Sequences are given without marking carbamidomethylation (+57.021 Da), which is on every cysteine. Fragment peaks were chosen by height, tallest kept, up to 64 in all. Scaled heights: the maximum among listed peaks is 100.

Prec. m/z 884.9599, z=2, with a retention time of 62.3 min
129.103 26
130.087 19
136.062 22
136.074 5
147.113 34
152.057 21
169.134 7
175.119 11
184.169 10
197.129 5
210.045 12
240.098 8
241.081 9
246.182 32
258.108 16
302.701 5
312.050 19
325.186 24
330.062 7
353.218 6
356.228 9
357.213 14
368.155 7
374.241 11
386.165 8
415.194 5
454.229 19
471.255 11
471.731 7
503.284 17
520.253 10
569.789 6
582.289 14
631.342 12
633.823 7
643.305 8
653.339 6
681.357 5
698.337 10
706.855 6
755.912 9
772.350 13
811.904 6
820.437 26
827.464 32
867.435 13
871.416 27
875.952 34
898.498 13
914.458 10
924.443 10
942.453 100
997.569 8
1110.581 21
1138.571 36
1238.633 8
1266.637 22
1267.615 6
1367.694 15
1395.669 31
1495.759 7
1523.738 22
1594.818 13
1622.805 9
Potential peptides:
* EERVEEVAPVQEQVK [99%]
Mods: none
Formula: C75H125N21O28
Error: +2.8 ppm
Intensity explained: 82%
Bonds covered: 13 of 14
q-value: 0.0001
Taxon: Caenorhabditis elegans
Measured neutral mass: 1767.905 Da
Residues whose order the peaks leave open: V4-E5
Interpreted peaks: 942.453 = b8, 1138.571 = b10, 147.113 = y1, 875.952 = parent-H2O 2+, 827.464 = y7, 246.182 = y2, 1395.669 = b12, 871.416 = b7, 820.437 = y14 2+, 129.103 = y1-H2O, 325.186 = internal-PVQ, 1266.637 = b11, 1523.738 = b13, 1110.581 = a10, 130.087 = y1-NH3, 454.229 = internal-PVQE, 503.284 = y4, 258.108 = internal-QE, 357.213 = y3-NH3, 582.289 = internal-PVQEQ, 772.350 = b6, 1594.818 = a14, 898.498 = y8, 631.342 = y5, 374.241 = y3, 520.253 = b9 2+, 698.337 = b12 2+, 914.458 = a8, 924.443 = b8-H2O, 1622.805 = b14, 755.912 = y13 2+, 356.228 = y3-H2O, 241.081 = b2-H2O, 643.305 = b5, 386.165 = internal-QEQ, 1238.633 = y11-NH3, 240.098 = internal-QE-H2O, 997.569 = y9, 633.823 = b11 2+, 368.155 = internal-QEQ-H2O, 471.731 = b8 2+, 169.134 = internal-PV-CO, 811.904 = b14 2+, 569.789 = b10 2+, 415.194 = b3, 197.129 = internal-PV, 681.357 = internal-PVQEQV

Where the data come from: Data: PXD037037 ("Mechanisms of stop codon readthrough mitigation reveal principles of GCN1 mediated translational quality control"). Organisms in this study: Caenorhabditis elegans and Homo sapiens. Cleaved with trypsin. Instrument used: Q Exactive HF. Fragmentation used: HCD.